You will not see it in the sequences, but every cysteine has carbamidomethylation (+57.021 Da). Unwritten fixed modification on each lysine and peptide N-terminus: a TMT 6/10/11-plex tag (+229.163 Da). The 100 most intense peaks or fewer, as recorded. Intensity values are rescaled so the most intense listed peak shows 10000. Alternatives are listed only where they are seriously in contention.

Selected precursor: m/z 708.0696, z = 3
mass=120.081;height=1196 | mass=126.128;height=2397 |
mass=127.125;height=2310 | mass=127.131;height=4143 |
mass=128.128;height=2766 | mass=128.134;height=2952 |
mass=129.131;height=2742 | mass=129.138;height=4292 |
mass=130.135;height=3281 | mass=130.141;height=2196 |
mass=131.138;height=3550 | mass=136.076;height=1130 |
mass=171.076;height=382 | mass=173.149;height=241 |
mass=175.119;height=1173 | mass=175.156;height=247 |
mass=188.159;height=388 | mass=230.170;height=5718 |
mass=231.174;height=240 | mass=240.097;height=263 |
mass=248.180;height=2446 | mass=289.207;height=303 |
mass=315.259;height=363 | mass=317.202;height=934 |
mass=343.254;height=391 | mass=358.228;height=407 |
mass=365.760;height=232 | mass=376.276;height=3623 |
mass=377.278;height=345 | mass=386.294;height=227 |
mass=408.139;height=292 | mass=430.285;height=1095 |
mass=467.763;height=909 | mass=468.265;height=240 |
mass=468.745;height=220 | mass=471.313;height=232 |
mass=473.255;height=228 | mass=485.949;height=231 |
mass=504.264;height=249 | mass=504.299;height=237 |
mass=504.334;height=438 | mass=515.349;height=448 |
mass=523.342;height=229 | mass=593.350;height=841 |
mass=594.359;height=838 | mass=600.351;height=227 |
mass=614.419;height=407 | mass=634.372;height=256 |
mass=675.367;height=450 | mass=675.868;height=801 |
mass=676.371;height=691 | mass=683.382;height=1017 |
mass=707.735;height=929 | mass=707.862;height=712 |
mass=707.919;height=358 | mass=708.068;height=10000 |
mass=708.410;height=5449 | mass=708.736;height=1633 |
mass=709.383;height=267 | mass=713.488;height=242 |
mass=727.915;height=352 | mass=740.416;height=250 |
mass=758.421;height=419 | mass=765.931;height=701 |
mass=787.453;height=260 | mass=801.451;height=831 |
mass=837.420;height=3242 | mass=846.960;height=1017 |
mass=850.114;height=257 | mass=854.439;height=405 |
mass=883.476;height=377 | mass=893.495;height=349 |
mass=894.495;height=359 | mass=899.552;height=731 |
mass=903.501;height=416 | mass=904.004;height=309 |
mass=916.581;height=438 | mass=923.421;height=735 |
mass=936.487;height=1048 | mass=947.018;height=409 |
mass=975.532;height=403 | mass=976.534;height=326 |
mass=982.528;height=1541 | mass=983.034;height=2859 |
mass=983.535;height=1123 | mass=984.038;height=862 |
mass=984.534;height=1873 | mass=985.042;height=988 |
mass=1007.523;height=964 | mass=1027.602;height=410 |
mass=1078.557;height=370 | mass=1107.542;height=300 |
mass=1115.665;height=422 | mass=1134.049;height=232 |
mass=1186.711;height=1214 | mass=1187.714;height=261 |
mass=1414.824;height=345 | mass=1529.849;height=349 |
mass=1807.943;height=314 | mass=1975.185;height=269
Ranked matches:
#1 SLYDEVAAQGEVVRK | 0.99
Calculated monoisotopic mass: 2121.1836 Da | Mass error: +1.6 ppm | Share of listed intensity explained: 63% | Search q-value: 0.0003 | Organism: Homo sapiens | Neutral mass: 2121.187 Da | Residues whose order the peaks leave open: G10-E11, V12-R14
Fragment ions:
126.128,reporter
127.125,reporter
127.131,reporter
128.128,reporter
128.134,reporter
129.131,reporter
129.138,reporter
130.135,reporter
130.141,reporter
131.138,reporter
136.076,immonium Y
230.170,whole tag
231.174,whole tag 13C
289.207,a1
317.202,b1
365.760,y4^2
376.276,y1
377.278,y1 13C
408.139,internal-YDE
430.285,b2
515.349,y2-17
593.350,b3
614.419,y3-17
708.068,precursor^3
713.488,y4-17
837.420,b5
846.960,y13^2
894.495,y14-18^2
899.552,y6-17
903.501,y14^2
904.004,y14^2 13C
916.581,y6
936.487,b6
1007.523,b7
1027.602,y7-17
1078.557,b8
1115.665,y8
1186.711,y9
1187.714,y9 13C
1414.824,y11
1529.849,y12

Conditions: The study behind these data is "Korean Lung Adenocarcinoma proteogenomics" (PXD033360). Sampled organism(s): Homo sapiens. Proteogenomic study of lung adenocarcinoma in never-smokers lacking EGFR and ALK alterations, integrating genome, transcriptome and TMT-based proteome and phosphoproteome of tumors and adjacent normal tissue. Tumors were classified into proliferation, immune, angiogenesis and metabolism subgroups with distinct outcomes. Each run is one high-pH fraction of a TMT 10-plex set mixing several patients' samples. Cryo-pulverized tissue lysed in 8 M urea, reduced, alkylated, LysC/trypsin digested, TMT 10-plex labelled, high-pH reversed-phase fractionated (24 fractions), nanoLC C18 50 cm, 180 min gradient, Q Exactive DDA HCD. Protease used: trypsin. These are HCD spectra acquired on Q Exactive.